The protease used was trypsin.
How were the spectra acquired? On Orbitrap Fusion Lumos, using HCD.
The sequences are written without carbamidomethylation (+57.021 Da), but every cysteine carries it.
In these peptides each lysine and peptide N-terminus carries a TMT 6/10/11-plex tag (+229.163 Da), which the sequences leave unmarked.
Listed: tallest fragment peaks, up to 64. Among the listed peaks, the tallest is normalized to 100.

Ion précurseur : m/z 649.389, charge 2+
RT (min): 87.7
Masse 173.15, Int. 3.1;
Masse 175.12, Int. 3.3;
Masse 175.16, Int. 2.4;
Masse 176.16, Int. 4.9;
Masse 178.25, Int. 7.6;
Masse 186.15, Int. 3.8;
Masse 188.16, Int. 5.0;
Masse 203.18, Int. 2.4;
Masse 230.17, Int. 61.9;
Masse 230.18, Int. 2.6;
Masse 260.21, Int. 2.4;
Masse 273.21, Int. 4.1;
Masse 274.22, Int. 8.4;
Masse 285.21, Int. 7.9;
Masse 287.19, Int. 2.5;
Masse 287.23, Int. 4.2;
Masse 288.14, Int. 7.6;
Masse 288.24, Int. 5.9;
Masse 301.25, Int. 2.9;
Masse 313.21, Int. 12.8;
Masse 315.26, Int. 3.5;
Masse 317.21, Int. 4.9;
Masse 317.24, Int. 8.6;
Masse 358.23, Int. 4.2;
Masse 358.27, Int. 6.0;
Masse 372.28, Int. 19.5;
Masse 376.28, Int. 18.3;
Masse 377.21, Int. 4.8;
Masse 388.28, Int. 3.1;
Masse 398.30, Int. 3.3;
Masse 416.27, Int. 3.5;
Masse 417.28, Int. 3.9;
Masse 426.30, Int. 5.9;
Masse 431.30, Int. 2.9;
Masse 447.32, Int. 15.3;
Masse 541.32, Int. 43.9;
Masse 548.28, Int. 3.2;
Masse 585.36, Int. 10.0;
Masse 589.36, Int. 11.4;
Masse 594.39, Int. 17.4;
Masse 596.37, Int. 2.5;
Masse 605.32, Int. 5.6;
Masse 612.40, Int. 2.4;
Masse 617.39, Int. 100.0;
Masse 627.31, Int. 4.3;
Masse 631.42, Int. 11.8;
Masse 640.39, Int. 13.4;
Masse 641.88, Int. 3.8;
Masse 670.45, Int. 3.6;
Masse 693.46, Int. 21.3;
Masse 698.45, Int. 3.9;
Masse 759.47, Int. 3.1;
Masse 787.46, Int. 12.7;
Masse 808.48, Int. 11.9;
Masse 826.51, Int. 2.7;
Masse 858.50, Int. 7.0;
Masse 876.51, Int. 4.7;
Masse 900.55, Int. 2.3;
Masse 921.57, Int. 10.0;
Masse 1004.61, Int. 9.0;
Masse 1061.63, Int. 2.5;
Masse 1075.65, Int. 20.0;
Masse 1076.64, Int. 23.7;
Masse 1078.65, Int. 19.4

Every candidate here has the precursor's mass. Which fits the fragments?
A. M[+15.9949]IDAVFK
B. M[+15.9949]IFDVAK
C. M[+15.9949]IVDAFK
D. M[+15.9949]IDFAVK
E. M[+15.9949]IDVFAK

Candidate E. b and y ions matched to peaks: 6 for A, 5 for B, 6 for C, 6 for D and 8 for E.

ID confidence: confident
Labelled peaks: 376.28 y1; 447.32 y2; 594.39 y3; 693.46 y4; 808.48 y5; 921.57 y6; 377.21 b1; 605.32 b3; 358.27 y1-H2O; 426.30 b2-CH4SO; 541.32 b3-CH4SO; 640.39 b4-CH4SO; 787.46 b5-CH4SO; 858.50 b6-CH4SO; 617.39 parent-CH4SO++; 230.17 whole tag